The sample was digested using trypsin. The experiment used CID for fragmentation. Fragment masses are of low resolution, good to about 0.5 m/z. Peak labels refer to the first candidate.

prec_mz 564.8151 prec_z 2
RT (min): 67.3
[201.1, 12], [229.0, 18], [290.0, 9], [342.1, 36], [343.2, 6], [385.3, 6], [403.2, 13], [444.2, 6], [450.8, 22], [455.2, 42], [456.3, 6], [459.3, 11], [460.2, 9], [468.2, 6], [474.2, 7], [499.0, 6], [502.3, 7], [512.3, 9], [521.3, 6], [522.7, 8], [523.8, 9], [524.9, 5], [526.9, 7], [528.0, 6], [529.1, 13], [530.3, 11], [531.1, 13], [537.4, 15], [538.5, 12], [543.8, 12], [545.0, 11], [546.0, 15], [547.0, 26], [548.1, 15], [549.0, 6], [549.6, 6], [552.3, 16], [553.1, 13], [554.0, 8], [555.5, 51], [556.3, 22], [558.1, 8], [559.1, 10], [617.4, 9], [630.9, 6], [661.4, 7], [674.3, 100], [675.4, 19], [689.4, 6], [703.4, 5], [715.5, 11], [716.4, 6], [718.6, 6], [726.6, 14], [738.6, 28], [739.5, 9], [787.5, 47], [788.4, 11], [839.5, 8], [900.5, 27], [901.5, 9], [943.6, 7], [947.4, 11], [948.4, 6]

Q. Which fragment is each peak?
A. y2 at 290.0, y3 at 403.2, y4 at 502.3, y5 at 617.4, y6 at 674.3, y7 at 787.5, y8 at 900.5, y8(2+) at 450.8, b2 at 229.0, b3 at 342.1, b4 at 455.2, b5 at 512.3, b8 at 839.5, a2 at 201.1, parent-18(2+) at 555.5, b4 isotope at 456.3, y6 isotope at 675.4, y7 isotope at 788.4, y8 isotope at 901.5

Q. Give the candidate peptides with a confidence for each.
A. DILLGDVIDR
Certainty: 0.99